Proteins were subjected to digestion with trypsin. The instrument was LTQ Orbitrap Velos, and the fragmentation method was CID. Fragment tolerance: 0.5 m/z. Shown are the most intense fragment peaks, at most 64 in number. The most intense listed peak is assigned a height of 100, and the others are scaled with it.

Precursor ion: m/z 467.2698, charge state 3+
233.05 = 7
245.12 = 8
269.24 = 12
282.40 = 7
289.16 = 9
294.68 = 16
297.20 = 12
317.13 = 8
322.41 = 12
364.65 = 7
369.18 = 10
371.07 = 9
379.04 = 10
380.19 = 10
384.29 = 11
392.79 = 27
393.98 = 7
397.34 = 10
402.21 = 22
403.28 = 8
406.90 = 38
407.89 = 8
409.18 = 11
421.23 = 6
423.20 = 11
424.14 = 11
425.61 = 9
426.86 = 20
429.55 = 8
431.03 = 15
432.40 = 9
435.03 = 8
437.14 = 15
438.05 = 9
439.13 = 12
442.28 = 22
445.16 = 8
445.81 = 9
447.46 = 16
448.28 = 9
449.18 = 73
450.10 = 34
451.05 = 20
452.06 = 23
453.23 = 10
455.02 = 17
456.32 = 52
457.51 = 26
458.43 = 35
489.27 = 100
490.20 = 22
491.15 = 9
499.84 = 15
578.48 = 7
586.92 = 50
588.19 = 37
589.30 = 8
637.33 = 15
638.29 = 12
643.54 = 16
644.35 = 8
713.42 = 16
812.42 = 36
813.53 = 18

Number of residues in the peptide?
Peptide length = 12 residues.

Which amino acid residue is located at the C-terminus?
That is arginine (R).

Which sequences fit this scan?
LNLKDEVVSINR
Posterior probability: 99%

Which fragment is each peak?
[(289.16, "y2 +NR"), (402.21, "y3 +I"), (489.27, "y4 +S"), (245.12, "y4(2+)"), (588.19, "y5 +V"), (586.92, "y10(2+)"), (429.55, "y11(3+) +N"), (713.42, "b6"), (812.42, "b7 +V"), (406.90, "b7(2+)"), (456.32, "b8(2+) +V"), (499.84, "b9(2+) +S"), (403.28, "y3 isotope"), (490.20, "y4 isotope"), (589.30, "y5 isotope"), (813.53, "b7 isotope")]

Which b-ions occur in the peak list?
b6, b7, b8 and b9.

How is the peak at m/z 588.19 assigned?
At m/z 588.19 the ion is y5, which denotes the last 5 residues (VSINR), charge 1+.

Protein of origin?
Small ribosomal subunit protein uS5 (rpsE, A0A7W7ZA19, Granulicella aggregans), residues 13 to 24 (shared; other genes: 1).

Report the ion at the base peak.
m/z: 489.27 | Ion: y4 | Description: the last 4 residues (SINR), charge 1+